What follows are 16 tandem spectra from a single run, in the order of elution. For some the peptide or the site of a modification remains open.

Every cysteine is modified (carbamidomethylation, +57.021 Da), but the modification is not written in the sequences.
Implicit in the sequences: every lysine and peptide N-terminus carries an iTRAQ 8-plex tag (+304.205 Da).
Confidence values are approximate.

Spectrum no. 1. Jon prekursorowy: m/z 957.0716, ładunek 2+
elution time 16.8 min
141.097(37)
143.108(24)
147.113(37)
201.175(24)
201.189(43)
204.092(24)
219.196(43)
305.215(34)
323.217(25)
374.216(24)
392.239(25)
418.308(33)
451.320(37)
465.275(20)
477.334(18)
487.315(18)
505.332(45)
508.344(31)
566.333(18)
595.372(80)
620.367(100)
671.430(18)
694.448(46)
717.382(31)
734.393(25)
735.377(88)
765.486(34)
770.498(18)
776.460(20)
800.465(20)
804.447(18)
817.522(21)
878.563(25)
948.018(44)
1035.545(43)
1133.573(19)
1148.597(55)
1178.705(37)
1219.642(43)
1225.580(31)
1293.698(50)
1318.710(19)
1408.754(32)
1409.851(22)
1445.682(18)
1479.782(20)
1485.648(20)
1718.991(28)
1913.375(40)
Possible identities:
* VDTNTAEITRGK (about even)
* VTDNTAEITRGK (less likely)
The order of two neighbouring residues is in doubt.
Fragment assignments (top candidate):
whole tag 305.215
y1 451.320
y2 508.344
b3 620.367
b4-NH3 717.382
b4 734.393
y4 765.486
y5 878.563
b7 1035.545
b8 1148.597

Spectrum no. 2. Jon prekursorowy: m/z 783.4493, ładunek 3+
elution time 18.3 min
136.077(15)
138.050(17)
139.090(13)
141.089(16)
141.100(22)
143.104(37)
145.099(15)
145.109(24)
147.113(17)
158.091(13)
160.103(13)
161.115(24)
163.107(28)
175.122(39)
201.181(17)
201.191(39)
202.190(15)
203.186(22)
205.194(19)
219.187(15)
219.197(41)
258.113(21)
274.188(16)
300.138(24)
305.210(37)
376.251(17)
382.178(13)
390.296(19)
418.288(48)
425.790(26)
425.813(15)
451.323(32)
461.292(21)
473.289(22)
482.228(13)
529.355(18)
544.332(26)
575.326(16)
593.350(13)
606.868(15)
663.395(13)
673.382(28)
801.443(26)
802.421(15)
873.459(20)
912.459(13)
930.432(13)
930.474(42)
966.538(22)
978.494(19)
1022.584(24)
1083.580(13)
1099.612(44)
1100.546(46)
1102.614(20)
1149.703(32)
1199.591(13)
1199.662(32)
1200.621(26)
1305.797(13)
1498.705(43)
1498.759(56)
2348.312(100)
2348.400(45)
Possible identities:
* IKPSDVGLEQEAQAVR (highly likely)
Theoretical neutral mass: 2347.3321 Da
Fragment assignments:
y1-NH3 158.091
y1 175.122
y2 274.188
a1 390.296
y4 473.289
y5 544.332
y8-H2O 912.459
y8 930.474
b5 1149.703
y11 1199.662
b7 1305.797
y14 1498.759

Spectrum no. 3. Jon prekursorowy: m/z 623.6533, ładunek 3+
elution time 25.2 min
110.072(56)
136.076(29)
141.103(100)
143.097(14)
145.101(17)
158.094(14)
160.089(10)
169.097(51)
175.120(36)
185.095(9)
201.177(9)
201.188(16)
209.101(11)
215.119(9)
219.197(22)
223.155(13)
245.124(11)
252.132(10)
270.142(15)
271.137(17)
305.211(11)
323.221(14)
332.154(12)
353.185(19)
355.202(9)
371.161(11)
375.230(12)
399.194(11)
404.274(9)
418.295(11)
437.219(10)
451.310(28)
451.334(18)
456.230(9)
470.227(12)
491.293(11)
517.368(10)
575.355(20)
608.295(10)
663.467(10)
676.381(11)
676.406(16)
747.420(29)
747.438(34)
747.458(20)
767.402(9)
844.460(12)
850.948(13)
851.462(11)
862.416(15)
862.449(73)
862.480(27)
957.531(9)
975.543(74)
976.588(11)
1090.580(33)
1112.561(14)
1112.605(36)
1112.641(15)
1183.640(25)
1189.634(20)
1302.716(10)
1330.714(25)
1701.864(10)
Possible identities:
* LFHCIFYFFDR (less likely)
Fragment assignments:
imm H 110.072
imm Y 136.076
y1-NH3 158.094
y1 175.120
whole tag 305.211
b1 418.295
y3 437.219
b4-H2O 844.460
b4 862.449
b5-H2O 957.531
b5 975.543

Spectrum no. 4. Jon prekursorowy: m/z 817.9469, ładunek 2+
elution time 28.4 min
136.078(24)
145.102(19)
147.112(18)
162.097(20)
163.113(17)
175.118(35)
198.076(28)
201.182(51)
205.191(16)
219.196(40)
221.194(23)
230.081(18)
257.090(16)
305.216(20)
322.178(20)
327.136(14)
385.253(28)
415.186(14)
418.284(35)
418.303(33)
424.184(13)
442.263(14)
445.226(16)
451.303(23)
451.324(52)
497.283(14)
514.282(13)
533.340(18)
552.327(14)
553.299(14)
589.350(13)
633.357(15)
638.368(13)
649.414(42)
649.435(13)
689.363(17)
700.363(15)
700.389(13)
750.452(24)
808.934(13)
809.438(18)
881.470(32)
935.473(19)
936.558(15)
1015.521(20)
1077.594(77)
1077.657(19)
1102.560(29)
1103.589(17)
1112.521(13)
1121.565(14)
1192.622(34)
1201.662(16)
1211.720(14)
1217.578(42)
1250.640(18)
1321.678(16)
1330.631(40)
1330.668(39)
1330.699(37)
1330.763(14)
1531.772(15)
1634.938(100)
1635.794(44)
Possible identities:
* LDSSVEWEPIR (highly likely)
Theoretical neutral mass: 1633.8618 Da
Fragment assignments:
y1 175.118
y3 385.253
b1 418.303
y5 700.389
parent-H2O++ 808.934
parent-NH3++ 809.438
y8 1015.521
y9 1102.560
b7-H2O 1103.589
b7 1121.565
y10 1217.578
b8 1250.640

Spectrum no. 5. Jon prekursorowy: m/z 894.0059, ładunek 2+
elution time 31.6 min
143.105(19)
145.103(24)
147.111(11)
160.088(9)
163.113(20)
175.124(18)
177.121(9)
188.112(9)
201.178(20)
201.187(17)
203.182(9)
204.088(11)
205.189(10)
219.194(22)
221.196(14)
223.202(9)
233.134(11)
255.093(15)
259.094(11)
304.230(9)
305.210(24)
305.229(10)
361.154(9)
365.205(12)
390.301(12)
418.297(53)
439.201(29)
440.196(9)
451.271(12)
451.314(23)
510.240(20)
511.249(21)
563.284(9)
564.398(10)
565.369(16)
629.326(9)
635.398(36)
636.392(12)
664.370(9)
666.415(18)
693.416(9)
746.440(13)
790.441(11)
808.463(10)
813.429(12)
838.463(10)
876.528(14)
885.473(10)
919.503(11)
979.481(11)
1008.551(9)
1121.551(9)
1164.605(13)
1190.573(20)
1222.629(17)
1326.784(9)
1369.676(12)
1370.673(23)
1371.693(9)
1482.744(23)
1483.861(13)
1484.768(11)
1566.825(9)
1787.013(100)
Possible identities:
* IFTAATSQPDYLR (more likely than not)
Fragment assignments:
a1 390.301
b1 418.297
y3 451.271
b2 565.369
b3 666.415
parent-NH3++ 885.473
y8 979.481
y10 1121.551
y11 1222.629
y12 1369.676
b11-NH3 1482.744

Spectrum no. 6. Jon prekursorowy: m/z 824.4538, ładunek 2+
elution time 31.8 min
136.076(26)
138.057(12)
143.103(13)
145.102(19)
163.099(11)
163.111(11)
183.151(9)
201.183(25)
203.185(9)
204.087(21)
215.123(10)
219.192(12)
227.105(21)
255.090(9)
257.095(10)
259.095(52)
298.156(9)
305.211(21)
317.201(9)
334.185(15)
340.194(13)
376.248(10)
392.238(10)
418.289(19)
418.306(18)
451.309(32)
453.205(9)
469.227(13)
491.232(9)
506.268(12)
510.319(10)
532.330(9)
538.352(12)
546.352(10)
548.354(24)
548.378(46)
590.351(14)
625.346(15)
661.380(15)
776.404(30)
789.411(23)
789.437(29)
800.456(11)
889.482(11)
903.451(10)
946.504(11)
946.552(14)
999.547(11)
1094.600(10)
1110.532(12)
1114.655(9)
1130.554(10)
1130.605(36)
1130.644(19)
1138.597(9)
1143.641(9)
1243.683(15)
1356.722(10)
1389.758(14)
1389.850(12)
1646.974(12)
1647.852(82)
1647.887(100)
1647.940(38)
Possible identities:
* LWEDFDSK (less likely)
Fragment assignments:
whole tag 305.211
b1 418.289
y1 451.309
y2 538.352
y4 800.456
b6 1110.532

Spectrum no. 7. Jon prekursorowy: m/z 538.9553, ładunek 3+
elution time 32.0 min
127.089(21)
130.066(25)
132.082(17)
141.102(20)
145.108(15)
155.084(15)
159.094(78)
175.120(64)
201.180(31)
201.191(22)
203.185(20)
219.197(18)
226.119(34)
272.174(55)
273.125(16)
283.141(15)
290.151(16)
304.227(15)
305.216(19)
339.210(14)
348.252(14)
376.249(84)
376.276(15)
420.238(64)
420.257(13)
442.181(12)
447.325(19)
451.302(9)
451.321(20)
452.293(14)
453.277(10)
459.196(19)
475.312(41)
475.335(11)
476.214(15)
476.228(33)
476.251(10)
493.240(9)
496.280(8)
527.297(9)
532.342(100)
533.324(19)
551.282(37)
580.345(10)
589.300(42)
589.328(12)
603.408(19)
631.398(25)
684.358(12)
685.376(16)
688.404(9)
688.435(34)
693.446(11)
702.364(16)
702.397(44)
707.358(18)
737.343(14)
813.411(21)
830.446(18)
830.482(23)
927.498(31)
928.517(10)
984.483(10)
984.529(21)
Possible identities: no peptide assigned

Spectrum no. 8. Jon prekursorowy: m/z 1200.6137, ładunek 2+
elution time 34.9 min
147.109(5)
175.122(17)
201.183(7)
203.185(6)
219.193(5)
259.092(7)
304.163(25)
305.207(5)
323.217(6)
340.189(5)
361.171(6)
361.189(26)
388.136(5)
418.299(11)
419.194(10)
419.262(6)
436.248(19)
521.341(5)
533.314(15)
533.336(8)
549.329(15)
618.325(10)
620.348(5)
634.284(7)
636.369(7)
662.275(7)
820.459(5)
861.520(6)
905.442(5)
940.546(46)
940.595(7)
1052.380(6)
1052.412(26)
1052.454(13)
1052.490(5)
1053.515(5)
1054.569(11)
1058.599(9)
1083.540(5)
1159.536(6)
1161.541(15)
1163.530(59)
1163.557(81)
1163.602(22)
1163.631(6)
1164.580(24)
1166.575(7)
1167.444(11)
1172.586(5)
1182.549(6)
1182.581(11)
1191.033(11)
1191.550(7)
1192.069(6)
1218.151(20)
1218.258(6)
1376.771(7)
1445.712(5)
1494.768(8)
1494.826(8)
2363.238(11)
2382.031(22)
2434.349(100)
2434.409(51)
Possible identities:
* ILQRCRSEFM[Oxidation]VIQDER (highly likely)
Theoretical neutral mass: 2399.2356 Da
Fragment assignments:
y1 175.122
y2 304.163
b1 418.299
y3 419.194
y8 1053.515
y9 1182.549
b9 1494.826

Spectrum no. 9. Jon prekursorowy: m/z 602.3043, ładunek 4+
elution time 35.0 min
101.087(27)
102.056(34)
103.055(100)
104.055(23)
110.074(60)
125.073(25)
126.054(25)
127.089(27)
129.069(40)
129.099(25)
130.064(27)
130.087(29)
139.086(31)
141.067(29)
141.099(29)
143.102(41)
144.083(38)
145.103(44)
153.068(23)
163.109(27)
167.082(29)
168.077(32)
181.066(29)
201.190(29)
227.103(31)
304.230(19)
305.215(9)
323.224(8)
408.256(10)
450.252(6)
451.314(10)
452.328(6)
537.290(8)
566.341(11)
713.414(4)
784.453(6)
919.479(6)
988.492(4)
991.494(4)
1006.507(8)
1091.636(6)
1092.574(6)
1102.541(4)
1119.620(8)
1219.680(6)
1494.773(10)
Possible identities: not identified

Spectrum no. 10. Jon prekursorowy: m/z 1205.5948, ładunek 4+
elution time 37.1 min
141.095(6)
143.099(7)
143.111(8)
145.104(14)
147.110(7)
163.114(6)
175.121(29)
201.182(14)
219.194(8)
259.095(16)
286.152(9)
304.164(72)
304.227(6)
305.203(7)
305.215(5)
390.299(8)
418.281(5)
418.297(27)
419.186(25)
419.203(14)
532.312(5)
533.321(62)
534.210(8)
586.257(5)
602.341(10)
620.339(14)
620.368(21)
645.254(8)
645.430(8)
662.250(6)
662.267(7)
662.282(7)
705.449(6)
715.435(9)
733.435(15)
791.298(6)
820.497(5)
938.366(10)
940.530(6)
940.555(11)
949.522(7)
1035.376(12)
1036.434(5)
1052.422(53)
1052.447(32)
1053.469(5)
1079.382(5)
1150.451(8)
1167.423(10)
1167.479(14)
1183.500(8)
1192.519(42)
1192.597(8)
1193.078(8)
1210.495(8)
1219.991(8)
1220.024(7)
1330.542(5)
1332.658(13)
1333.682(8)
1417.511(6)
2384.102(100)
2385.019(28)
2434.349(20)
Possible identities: unidentified

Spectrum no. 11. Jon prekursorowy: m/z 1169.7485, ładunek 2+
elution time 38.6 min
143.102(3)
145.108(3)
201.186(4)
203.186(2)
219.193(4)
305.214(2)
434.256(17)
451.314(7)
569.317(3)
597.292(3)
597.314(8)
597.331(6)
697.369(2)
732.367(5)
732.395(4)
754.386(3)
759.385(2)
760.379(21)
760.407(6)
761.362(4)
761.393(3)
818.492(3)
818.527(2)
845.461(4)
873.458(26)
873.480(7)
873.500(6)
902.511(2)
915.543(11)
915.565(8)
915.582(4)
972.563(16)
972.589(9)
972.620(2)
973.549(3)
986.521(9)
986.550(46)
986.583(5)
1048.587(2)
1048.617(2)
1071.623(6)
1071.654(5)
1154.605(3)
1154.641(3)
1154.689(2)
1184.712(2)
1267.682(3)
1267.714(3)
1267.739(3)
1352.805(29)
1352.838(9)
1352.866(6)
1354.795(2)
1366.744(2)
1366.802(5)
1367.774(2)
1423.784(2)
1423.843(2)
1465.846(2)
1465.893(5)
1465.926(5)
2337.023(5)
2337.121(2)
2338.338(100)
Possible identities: no confident match

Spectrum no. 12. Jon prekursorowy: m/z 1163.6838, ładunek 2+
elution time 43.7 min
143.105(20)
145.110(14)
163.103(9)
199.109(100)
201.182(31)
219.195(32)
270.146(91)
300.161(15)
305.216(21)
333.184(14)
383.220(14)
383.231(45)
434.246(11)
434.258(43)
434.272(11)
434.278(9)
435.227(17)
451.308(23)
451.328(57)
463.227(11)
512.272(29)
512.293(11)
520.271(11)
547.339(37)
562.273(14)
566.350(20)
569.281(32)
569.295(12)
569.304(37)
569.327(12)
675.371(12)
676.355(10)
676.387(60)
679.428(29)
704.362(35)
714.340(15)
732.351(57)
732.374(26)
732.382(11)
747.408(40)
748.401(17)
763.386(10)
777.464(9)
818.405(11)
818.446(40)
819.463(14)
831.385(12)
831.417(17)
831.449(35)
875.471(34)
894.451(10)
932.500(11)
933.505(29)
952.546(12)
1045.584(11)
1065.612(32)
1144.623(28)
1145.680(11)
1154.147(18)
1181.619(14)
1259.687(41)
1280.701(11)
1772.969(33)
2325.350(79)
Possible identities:
* EIEARAAPMVAKK (about even)
Fragment assignments:
b1 434.258
b2 547.339
b3 676.387
b4 747.408
b7 1045.584

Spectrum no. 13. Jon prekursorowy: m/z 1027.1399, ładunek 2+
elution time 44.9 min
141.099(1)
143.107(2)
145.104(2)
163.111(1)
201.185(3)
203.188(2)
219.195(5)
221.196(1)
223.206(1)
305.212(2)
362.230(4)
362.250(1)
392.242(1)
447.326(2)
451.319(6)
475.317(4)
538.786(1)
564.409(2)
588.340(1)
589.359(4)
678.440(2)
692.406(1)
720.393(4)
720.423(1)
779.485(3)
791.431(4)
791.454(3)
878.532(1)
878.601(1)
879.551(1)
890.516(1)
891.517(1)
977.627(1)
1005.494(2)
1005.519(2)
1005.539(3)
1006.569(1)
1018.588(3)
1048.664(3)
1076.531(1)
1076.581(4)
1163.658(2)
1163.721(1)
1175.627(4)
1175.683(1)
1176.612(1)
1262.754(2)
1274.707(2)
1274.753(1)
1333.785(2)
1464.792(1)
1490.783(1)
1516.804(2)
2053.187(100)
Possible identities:
* GTVATGRVERGTIK (more likely than not)
Fragment assignments:
whole tag 305.212
b1 362.230
y1 451.319
y2 564.409
b9++ 588.340
b6 791.454
parent-NH3++ 1018.588
b9 1175.683

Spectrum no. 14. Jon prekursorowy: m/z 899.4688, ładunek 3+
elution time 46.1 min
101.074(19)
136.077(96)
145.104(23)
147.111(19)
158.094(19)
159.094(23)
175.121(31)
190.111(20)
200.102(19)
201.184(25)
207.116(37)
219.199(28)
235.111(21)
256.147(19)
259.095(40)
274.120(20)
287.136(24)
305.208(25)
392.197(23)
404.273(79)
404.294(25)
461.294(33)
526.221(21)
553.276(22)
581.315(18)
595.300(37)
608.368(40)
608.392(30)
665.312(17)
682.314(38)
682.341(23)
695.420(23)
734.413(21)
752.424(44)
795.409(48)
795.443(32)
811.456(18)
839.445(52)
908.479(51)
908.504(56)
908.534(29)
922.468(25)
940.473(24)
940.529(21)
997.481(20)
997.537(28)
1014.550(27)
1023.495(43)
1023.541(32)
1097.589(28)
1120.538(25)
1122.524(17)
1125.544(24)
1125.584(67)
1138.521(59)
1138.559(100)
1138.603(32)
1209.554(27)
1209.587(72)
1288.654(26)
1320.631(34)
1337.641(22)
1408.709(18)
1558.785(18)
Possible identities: unknown

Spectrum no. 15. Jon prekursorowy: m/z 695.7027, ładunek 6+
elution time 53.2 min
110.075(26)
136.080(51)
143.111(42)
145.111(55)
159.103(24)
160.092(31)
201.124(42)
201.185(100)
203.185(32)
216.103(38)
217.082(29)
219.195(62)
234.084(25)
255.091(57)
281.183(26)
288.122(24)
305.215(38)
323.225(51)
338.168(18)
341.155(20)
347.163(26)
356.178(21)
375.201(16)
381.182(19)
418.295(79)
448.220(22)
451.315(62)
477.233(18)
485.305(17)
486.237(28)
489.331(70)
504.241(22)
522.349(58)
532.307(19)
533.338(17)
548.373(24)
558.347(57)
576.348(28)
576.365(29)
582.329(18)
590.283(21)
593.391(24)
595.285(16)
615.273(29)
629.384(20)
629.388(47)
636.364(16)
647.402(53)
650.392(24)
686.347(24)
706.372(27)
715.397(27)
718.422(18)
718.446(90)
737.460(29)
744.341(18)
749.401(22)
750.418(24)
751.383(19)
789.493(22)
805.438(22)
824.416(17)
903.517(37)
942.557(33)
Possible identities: unknown

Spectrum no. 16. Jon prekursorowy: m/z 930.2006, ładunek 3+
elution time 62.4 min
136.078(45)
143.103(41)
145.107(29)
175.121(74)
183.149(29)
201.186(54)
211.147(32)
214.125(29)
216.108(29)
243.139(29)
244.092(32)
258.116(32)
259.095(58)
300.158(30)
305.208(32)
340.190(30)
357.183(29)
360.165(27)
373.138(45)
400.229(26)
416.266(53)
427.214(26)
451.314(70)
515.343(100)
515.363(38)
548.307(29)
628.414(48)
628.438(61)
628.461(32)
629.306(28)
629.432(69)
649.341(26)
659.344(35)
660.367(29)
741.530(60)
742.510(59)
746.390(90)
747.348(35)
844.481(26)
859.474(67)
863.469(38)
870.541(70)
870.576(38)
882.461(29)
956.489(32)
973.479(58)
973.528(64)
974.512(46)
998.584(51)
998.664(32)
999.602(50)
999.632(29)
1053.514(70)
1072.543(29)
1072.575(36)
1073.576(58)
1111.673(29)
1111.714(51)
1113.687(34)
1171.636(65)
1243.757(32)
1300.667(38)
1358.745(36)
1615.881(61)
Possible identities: no reliable match

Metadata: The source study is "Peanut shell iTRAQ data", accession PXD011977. The biological source of the sample is Arachis hypogaea. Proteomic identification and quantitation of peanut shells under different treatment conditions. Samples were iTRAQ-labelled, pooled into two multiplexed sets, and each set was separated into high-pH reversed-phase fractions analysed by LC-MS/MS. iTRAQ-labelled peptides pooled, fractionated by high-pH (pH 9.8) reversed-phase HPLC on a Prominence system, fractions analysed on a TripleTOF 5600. Recorded for this sample: run type: fraction series; material: shell; extract: high-pH reversed-phase peptide fraction; itraq channels: mixed treatment conditions. Digestion was done with trypsin. The mass spectrometer was TripleTOF 5600.